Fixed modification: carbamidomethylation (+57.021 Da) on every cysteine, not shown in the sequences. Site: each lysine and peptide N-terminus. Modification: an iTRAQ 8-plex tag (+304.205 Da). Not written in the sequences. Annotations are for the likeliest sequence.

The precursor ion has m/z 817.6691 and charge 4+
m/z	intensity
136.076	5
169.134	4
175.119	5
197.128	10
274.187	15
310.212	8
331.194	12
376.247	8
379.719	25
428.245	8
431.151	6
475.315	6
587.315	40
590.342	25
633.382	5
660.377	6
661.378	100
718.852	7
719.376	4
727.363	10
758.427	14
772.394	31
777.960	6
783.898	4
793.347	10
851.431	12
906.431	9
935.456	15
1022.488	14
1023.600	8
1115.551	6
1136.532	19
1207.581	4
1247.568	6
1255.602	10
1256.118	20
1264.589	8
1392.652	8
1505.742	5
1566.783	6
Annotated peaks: {"175.119": "y1+", "274.187": "y2+", "587.315": "y5+", "772.394": "y7+", "935.456": "y8+", "1022.488": "y9+", "1136.532": "y10+", "1264.589": "y11+", "1392.652": "y12+", "1505.742": "y13+", "851.431": "y15++", "1255.602": "y23++", "376.247": "b1+", "475.315": "b2+", "590.342": "b3+", "661.378": "b4+", "758.427": "b5+", "1566.783": "b13+", "1247.568": "y11-NH3+", "633.382": "a4+", "169.134": "int. PV-CO", "197.128": "int. PV", "310.212": "int. LPV", "431.151": "int. SNND", "136.076": "imm Y"}
Ranking:
1. AVDAPPPASNNDLPVIQQNSYGQPTDVR | high
Mods: only the fixed ones
Monoisotopic mass: 3266.6474 Da
Error: -0.0 ppm
Intensity explained: 74%
Bonds covered: 16 of 27
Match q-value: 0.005
From protein: Uncharacterized protein (PTTT1_LOCUS2412, A0A8J9RY79)
Location: 41-68
Organism: Phaeodactylum tricornutum
Measured neutral mass: 3266.647 Da
Order not shown by the fragments: P6-L13, P14-V15, G22-Q23, P24-D26

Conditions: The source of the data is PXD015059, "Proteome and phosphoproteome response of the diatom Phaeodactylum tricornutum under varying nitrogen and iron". In terms of species, the sample is from Phaeodactylum tricornutum. The sample: material: cells. The proteins were cleaved with trypsin. Spectra were acquired on LTQ Orbitrap Velos.